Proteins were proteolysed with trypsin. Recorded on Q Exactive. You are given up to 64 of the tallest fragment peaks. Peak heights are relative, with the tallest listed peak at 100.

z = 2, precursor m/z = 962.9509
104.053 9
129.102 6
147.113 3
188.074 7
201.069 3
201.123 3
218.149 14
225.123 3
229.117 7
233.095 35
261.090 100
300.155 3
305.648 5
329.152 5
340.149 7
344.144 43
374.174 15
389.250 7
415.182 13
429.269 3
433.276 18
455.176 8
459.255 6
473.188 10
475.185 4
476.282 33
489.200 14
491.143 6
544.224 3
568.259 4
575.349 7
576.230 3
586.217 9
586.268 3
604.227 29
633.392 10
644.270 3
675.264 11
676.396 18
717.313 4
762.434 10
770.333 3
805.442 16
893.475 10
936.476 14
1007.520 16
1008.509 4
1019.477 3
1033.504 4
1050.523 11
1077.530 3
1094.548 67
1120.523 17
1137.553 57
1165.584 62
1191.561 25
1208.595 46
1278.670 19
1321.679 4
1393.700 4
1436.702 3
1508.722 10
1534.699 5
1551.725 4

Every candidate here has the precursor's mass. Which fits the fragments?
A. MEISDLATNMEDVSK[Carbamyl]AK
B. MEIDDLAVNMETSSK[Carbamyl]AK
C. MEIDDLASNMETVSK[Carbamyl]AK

Best fit: C

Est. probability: 0.90
Fragment assignments:
104.05 → imm(M)
129.10 → y1-H2O
147.11 → y1
201.12 → y2-NH3
218.15 → y2
229.12 → int ID
233.10 → a2
261.09 → b2
300.16 → int DLA
344.14 → int IDD
374.17 → b3
389.25 → y3
415.18 → int DDLA
459.26 → y4-NH3
473.19 → int EIDD
476.28 → y4
489.20 → b4
575.35 → y5
576.23 → a5
586.22 → b5-H2O
604.23 → b5
676.40 → y6
717.31 → b6
770.33 → b7-H2O
805.44 → y7
936.48 → y8
1033.50 → y9-NH3
1050.52 → y9
1120.52 → y10-NH3
1137.55 → y10
1191.56 → y11-NH3
1208.60 → y11
1321.68 → y12
1436.70 → y13
1534.70 → y14-NH3
1551.73 → y14